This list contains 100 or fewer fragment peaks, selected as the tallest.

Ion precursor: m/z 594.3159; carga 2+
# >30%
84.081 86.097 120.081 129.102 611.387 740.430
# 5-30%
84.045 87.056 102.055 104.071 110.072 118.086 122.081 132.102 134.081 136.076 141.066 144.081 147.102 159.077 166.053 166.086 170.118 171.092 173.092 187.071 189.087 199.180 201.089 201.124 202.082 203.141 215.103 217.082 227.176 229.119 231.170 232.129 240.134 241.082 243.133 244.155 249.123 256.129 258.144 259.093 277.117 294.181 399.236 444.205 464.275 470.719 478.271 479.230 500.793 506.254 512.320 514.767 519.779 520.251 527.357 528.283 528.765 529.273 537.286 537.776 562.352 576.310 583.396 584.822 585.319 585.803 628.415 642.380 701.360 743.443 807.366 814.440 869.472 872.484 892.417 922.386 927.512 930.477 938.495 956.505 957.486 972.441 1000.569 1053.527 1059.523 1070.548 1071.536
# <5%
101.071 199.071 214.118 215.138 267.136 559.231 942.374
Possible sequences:
1. REILVEESNV - high
Mods: none
Chemical formula: C50H86N14O19
Calculated mass: 1186.6194 Da
Precursor error: -1.8 ppm
Protein: Serine/threonine-protein phosphatase 4 catalytic subunit (PPP4C, P60510)
Location: 33-42
Taxon: Homo sapiens
Observed mass: 1186.617 Da
Order not fixed by the main ion series: R1-I3
Matched peaks: y1+ (118.086), y2+ (232.129), b3+ (399.236), b4+ (512.320), b5+ (611.387), b6+ (740.430), b7+ (869.472), b8+ (956.505), b9+ (1070.548), y2-H2O+ (214.118), y2-NH3+ (215.103), y5-H2O+ (559.231), b8-H2O+ (938.495), b9-NH3+ (1053.527), a5+ (583.396), parent-NH3++ (585.803), immonium E-H2O (84.045), immonium L/I (86.097), immonium N (87.056), immonium E (102.055)

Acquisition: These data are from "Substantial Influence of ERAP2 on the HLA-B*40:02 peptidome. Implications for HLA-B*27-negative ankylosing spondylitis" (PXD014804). Organism(s): Homo sapiens. Recorded for this sample: strain: HMy2.C1R transfected with HLA-B*40:02; material: B lymphoblastoid cells; extract: HLA class I-bound peptides (W6/32 immunoaffinity, acid elution). Protease digestion: not performed. Data were collected with HCD fragmentation on Q Exactive.